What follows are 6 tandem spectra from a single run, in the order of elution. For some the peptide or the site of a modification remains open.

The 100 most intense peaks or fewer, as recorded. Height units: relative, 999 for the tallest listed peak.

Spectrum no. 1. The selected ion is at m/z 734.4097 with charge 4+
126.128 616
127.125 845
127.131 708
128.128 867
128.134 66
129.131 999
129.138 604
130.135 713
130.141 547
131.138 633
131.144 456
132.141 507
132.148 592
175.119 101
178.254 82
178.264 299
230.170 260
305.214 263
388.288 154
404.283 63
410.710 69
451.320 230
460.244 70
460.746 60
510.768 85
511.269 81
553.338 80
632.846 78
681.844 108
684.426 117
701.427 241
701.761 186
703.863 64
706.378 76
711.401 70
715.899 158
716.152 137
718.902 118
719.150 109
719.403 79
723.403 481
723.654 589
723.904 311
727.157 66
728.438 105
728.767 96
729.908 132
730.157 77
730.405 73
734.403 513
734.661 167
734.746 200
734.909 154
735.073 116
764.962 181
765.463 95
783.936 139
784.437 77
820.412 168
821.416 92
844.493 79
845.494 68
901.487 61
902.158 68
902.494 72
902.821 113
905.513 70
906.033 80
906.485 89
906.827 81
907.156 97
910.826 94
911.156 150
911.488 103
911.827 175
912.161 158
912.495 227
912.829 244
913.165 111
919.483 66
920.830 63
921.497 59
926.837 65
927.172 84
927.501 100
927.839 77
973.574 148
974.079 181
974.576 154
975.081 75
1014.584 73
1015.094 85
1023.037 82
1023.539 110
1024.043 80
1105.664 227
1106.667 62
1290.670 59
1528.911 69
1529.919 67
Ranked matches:
- [+304.2071]-AASGTK[+304.2071]EDPNLVPSISNK[+304.2071]R + a calcium ion in place of two protons (+37.947 Da) (site open) (confidence 30%)
Matched peaks: 126.13: tag reporter, 127.13: tag reporter, 127.13: tag reporter, 128.13: tag reporter, 128.13: tag reporter, 129.13: tag reporter, 129.14: tag reporter, 130.14: tag reporter, 130.14: tag reporter, 131.14: tag reporter, 131.14: tag reporter, 132.14: tag reporter, 132.15: tag reporter, 175.12: y_1, 305.21: cleaved tag, 553.34: y_7²⁺, 703.86: b_8²⁺, 729.91: precursor-H2O⁴⁺, 730.16: precursor-NH3⁴⁺, 730.41: precursor-NH3⁴⁺ iso1, 764.96: y_11²⁺, 765.46: y_11²⁺ iso1, 1105.66: y_7, 1106.67: y_7 iso1, 1528.91: y_11, 1529.92: y_11 iso1

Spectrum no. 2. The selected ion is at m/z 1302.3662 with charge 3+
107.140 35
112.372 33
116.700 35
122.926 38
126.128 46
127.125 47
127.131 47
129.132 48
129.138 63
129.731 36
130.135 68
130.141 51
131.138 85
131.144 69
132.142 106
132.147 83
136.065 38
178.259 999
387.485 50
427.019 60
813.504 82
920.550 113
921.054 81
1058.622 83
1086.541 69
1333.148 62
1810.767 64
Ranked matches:
- [+304.2071]-SIGIQK[+304.2071]PVGHVDIYPN[+0.9840]GGTFQPGC[+57.0215]NIGEAIR picked at isotope +1 (confidence 45%)
- [+304.2071]-SIGIQK[+304.2071]PVGHVDIYPNGGTFQPGC[+57.0215]NIGEAIR picked at isotope +2 (confidence 10%)
Deamidation and a 13C precursor both add about 1 Da.
Matched peaks (first sequence): 126.13: tag reporter, 127.13: tag reporter, 127.13: tag reporter, 129.13: tag reporter, 129.14: tag reporter, 130.14: tag reporter, 130.14: tag reporter, 131.14: tag reporter, 131.14: tag reporter, 132.14: tag reporter, 132.15: tag reporter, 813.50: b_10²⁺, 920.55: b_12²⁺, 921.05: b_12²⁺ iso1, 1058.62: b_14²⁺, 1086.54: y_10

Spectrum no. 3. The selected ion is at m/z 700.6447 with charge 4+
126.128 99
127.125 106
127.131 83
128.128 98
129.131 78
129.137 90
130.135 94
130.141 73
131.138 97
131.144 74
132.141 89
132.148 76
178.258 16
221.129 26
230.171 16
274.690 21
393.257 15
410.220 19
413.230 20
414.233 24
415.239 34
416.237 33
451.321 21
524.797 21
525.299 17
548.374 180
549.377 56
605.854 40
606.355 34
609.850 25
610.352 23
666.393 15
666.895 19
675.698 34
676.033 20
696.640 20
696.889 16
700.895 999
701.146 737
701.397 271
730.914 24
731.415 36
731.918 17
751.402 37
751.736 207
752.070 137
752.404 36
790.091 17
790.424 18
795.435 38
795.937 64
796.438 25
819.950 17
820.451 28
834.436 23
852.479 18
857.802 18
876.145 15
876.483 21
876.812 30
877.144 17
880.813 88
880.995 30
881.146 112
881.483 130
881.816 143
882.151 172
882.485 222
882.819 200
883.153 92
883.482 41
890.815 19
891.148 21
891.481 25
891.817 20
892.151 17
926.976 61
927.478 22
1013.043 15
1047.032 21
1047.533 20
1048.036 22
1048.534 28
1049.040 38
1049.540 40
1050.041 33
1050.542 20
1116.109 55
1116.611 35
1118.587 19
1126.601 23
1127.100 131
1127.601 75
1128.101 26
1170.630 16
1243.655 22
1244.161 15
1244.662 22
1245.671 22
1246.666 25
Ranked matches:
- [+304.2071]-RPFTQNLGLEELGIELDPK[+304.2071] with a sodium ion in place of a proton (+21.982 Da) (unlocalised) (confidence 90%)
Matched peaks: 126.13: tag reporter, 127.13: tag reporter, 127.13: tag reporter, 128.13: tag reporter, 129.13: tag reporter, 129.14: tag reporter, 130.14: tag reporter, 130.14: tag reporter, 131.14: tag reporter, 131.14: tag reporter, 132.14: tag reporter, 132.15: tag reporter, 274.69: y_2²⁺, 451.32: y_1, 524.80: b_6²⁺, 525.30: b_6²⁺ iso1, 548.37: y_2, 549.38: y_2 iso1, 605.85: y_8²⁺, 606.36: y_8²⁺ iso1, 609.85: b_8²⁺, 610.35: b_8²⁺ iso1, 666.39: b_9²⁺, 666.90: b_9²⁺ iso1, 730.91: b_10²⁺, 731.42: b_10²⁺ iso1, 731.92: b_10²⁺ iso2, 795.44: b_11²⁺, 795.94: b_11²⁺ iso1, 796.44: b_11²⁺ iso2, 819.95: y_12²⁺, 820.45: y_12²⁺ iso1, 1126.60: b_17²⁺

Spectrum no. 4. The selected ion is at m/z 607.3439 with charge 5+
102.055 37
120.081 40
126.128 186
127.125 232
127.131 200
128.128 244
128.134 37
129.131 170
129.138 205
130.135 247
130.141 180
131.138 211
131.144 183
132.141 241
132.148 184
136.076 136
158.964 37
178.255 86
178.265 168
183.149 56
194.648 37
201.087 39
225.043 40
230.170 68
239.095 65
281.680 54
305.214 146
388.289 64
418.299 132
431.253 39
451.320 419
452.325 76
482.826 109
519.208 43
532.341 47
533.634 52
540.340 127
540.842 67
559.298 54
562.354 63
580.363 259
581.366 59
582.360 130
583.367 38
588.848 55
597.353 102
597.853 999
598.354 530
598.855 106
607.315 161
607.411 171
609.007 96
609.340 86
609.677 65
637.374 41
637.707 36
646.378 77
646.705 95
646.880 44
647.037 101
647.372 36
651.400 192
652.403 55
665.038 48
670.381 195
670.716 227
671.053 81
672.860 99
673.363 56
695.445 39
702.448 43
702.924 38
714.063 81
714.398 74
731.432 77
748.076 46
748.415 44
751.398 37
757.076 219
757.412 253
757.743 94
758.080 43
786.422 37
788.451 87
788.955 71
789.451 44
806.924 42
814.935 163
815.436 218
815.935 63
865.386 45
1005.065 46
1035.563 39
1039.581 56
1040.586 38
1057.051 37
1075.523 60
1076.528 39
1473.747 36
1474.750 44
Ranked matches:
- [+304.2071]-LNK[+304.2071]DDPIGNINLAMEIAEK[+304.2071] and a sodium ion in place of a proton (+21.982 Da), position not fixed by the fragments (confidence 90%)
Matched peaks: 102.06: E immonium, 126.13: tag reporter, 127.13: tag reporter, 127.13: tag reporter, 128.13: tag reporter, 128.13: tag reporter, 129.13: tag reporter, 129.14: tag reporter, 130.14: tag reporter, 130.14: tag reporter, 131.14: tag reporter, 131.14: tag reporter, 132.14: tag reporter, 132.15: tag reporter, 201.09: internal AE, 281.68: y_2-H2O²⁺, 305.21: cleaved tag, 418.30: b_1, 451.32: y_1, 452.33: y_1 iso1, 482.83: b_3²⁺, 532.34: b_2, 540.34: b_4²⁺, 540.84: b_4²⁺ iso1, 559.30: y_7²⁺, 562.35: y_2-H2O, 580.36: y_2, 581.37: y_2 iso1, 588.85: b_5-H2O²⁺, 597.85: b_5²⁺, 598.35: b_5²⁺ iso1, 598.86: b_5²⁺ iso2, 609.34: internal PIGNIN, 637.37: b_6-H2O²⁺, 646.38: b_6²⁺, 646.88: b_6²⁺ iso1, 651.40: y_3, 652.40: y_3 iso1, 672.86: y_9²⁺, 673.36: y_9²⁺ iso1, 702.92: b_7²⁺, 731.43: b_8²⁺, 786.42: y_11²⁺, 788.45: b_9²⁺, 788.96: b_9²⁺ iso1, 789.45: b_9²⁺ iso2, 814.94: y_12²⁺, 815.44: y_12²⁺ iso1, 815.94: y_12²⁺ iso2

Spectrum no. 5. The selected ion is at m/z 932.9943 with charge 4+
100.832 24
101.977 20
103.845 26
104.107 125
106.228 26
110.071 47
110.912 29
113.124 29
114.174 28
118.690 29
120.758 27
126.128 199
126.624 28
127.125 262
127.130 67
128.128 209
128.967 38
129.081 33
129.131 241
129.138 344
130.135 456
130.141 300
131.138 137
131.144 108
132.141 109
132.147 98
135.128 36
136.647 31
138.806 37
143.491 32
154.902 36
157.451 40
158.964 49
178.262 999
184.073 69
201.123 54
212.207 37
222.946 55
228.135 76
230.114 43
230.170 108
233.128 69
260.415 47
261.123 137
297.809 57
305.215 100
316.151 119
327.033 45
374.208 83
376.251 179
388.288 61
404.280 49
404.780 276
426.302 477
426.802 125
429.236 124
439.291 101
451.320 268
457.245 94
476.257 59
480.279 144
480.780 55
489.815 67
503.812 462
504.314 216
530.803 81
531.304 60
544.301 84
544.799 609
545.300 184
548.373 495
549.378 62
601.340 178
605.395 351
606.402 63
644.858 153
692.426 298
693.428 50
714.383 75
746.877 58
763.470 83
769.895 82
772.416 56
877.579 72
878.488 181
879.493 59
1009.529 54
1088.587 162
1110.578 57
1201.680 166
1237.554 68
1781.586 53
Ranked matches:
- [+304.2071]-AK[+304.2071]C[+47.9847]ELSSSVQTDINLPYLTMDASGPK[+304.2071] (confidence 90%)
Matched peaks: 126.13: tag reporter, 127.13: tag reporter, 127.13: tag reporter, 128.13: tag reporter, 129.13: tag reporter, 129.14: tag reporter, 130.14: tag reporter, 130.14: tag reporter, 131.14: tag reporter, 131.14: tag reporter, 132.14: tag reporter, 132.15: tag reporter, 201.12: internal LS, 228.14: internal VQ, 230.11: internal QT, 233.13: internal PY-CO, 261.12: internal PY, 305.22: cleaved tag, 374.21: internal LPY, 376.25: b_1, 404.78: b_2²⁺, 451.32: y_1, 480.28: b_3²⁺, 480.78: b_3²⁺ iso1, 544.80: b_4²⁺, 545.30: b_4²⁺ iso1, 548.37: y_2, 549.38: y_2 iso1, 601.34: b_5²⁺, 605.40: y_3, 606.40: y_3 iso1, 644.86: b_6²⁺, 692.43: y_4, 693.43: y_4 iso1, 763.47: y_5, 772.42: b_9-H2O²⁺, 878.49: y_6, 879.49: y_6 iso1, 1009.53: y_7, 1088.59: b_4, 1110.58: y_8, 1201.68: b_5

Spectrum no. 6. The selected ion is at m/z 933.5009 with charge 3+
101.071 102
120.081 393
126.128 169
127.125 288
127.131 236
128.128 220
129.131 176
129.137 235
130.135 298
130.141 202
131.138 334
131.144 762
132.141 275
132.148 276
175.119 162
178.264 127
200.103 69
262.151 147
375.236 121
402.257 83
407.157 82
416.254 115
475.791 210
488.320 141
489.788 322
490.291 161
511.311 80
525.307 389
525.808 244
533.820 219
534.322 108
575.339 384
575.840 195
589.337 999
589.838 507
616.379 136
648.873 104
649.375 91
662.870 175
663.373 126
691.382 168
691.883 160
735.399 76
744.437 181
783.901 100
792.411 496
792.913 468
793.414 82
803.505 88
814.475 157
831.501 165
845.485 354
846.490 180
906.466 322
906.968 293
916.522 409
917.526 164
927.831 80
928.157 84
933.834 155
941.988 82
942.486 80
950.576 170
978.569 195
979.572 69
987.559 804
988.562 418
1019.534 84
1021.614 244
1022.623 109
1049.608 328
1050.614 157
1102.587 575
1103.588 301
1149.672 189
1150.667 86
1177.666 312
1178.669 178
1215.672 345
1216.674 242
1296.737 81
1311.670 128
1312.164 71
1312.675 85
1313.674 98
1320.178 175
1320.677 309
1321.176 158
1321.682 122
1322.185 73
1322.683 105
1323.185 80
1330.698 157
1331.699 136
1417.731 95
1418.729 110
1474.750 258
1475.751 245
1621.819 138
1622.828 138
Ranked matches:
- [+304.2071]-REVAAFAQFGSDLDAATQQLLSR (confidence 99%)
Matched peaks: 101.07: Q immonium, 120.08: F immonium, 126.13: tag reporter, 127.13: tag reporter, 127.13: tag reporter, 128.13: tag reporter, 129.13: tag reporter, 129.14: tag reporter, 130.14: tag reporter, 130.14: tag reporter, 131.14: tag reporter, 131.14: tag reporter, 132.14: tag reporter, 132.15: tag reporter, 175.12: y_1, 200.10: internal AQ, 262.15: y_2, 375.24: y_3, 407.16: internal FGSD, 416.25: b_5²⁺, 488.32: y_4, 489.79: b_6²⁺, 490.29: b_6²⁺ iso1, 525.31: b_7²⁺, 525.81: b_7²⁺ iso1, 589.34: b_8²⁺, 589.84: b_8²⁺ iso1, 616.38: y_5, 662.87: b_9²⁺, 663.37: b_9²⁺ iso1, 691.38: b_10²⁺, 691.88: b_10²⁺ iso1, 744.44: y_6, 783.90: b_12-NH3²⁺, 792.41: b_12²⁺, 792.91: b_12²⁺ iso1, 793.41: b_12²⁺ iso2, 803.51: a_5, 814.48: b_5-NH3, 831.50: b_5, 845.49: y_7, 846.49: y_7 iso1, 906.47: b_14²⁺, 906.97: b_14²⁺ iso1, 916.52: y_8, 917.53: y_8 iso1, 927.83: precursor-NH3³⁺, 928.16: precursor-NH3³⁺ iso1, 941.99: b_15²⁺, 942.49: b_15²⁺ iso1, 950.58: a_6, 978.57: b_6, 979.57: b_6 iso1, 987.56: y_9, 988.56: y_9 iso1, 1021.61: a_7, 1022.62: a_7 iso1, 1049.61: b_7, 1050.61: b_7 iso1, 1102.59: y_10, 1103.59: y_10 iso1, 1149.67: a_8, 1150.67: a_8 iso1, 1177.67: b_8, 1178.67: b_8 iso1, 1215.67: y_11, 1216.67: y_11 iso1, 1313.67: y_12-NH3, 1330.70: y_12, 1331.70: y_12 iso1, 1417.73: y_13, 1418.73: y_13 iso1, 1474.75: y_14, 1475.75: y_14 iso1, 1621.82: y_15, 1622.83: y_15 iso1

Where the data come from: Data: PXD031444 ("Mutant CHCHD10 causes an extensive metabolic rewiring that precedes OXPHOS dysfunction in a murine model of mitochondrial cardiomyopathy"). The sample comes from Mus musculus. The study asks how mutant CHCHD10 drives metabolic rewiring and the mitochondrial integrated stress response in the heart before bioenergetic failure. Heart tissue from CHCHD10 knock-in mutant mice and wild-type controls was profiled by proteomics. Experimental condition: material: heart. Protease used: trypsin. MS/MS on Orbitrap Fusion Lumos, fragmentation by HCD.